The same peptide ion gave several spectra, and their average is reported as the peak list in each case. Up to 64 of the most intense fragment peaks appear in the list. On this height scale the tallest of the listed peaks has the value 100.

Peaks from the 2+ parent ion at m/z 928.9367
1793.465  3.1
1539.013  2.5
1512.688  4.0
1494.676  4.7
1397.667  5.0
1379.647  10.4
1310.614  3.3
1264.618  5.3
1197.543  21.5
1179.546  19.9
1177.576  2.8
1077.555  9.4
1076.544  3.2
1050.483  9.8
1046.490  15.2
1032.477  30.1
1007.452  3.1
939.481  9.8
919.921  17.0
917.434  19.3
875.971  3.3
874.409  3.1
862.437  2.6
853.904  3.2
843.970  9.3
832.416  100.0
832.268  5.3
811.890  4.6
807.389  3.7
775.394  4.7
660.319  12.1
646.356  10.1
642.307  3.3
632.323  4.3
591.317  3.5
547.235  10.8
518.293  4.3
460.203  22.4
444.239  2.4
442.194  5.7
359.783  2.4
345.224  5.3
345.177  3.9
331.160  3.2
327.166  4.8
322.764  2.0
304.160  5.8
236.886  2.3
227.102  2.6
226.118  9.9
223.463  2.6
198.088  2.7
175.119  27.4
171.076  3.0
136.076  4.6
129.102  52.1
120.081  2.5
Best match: TDKDSLFW[Dioxidation]GEQTIER
How sure: 99%
Mods: dioxidation on W8
Elemental formula: C80H121N21O30
Calculated monoisotopic mass: 1855.8588 Da
Intensity explained: 65%
Bonds covered: 11 of 14
Protein: Uncharacterized protein YccJ (yccJ, P0AB14)
Position in protein: 58-72
Order taken from the database: T1-K3, T12-I13
Fragment ions:
120.081,Imm-F
175.119,y1
304.160,y2
327.166,b3-H2O
331.160,int KDS
345.177,b3
442.194,b4-H2O
444.239,int KDSL
460.203,b4
518.293,y4
547.235,b5
632.323,a6
642.307,b6-H2O
646.356,y5
660.319,b6
775.394,y6
807.389,b7
811.890,y13-H2O++
832.416,y7
919.921,precursor-H2O++
1007.452,b8-H2O
1032.477,y8-H2O
1050.483,y8
1179.546,y9-H2O
1197.543,y9
1379.647,y11-H2O
1397.667,y11
1494.676,y12-H2O
1512.688,y12

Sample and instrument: Biological source: Escherichia coli. Method used for fragmentation: HCD.